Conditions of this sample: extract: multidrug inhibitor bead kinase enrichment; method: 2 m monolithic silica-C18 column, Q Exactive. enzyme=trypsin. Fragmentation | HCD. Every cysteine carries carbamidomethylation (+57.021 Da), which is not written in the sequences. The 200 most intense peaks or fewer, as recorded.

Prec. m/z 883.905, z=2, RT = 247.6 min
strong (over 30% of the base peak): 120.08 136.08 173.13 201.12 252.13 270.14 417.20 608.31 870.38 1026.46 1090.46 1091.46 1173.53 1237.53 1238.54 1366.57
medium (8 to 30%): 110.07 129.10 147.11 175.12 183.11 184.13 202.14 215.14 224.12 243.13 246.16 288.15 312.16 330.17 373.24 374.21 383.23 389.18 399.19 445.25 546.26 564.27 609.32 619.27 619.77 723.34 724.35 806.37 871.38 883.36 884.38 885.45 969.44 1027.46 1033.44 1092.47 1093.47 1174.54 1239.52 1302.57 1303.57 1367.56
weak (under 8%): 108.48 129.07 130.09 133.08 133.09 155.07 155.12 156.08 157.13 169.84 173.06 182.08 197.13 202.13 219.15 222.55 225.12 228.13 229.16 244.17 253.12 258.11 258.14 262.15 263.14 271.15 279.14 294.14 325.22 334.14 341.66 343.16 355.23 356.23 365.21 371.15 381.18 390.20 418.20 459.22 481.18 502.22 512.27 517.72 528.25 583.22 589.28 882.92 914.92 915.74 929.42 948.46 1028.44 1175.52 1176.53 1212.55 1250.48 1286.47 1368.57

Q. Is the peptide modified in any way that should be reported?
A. Yes, list oxidation on M9.

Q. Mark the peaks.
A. 175.12 y1 +R, 246.16 y2 +A, 374.21 y3 +Q, 445.25 y4 +A, 608.31 y5 +Y, 723.34 y6 +D, 870.38 y7 +M(ox), 1033.44 y8 +Y, 1090.46 y9 +G, 1237.53 y10 +F, 619.27 y10²⁺, 1366.57 y11 +E, 201.12 b2 +IS, 288.15 b3 +S, 806.37 y7-CH4SO, 969.44 y8-CH4SO, 1173.53 y10-CH4SO, 1302.57 y11-CH4SO, 183.11 b2-H2O, 270.14 b3-H2O, 383.23 b4-H2O, 512.27 b5-H2O, 1026.46 b9-H2O, 173.13 a2, 215.14 internal IE-CO, 225.12 internal IE-H2O, 243.13 internal IE, 312.16 internal SIE-H2O, 330.17 internal SIE, 334.14 internal EFG, 390.20 internal IEF, 417.20 internal SSIE, 120.08 imm F, 136.08 imm Y, 202.13 b2 iso1, 271.15 b3-H2O iso1, 418.20 internal SSIE iso1, 609.32 y5 iso1, 619.77 y10²⁺ iso1, 724.35 y6 iso1, 871.38 y7 iso1, 1027.46 b9-H2O iso1, 1091.46 y9 iso1, 1092.47 y9 iso2, 1093.47 y9 iso3, 1174.54 y10-CH4SO iso1, 1238.54 y10 iso1, 1303.57 y11-CH4SO iso1, 1367.56 y11 iso1, 1368.57 y11 iso2

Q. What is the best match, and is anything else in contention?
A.
- ISSIEFGYM(ox)DYAQAR, probability 0.99

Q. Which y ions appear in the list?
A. y1, y2, y3, y4, y5, y6, y7, y8, y9, y10 and y11.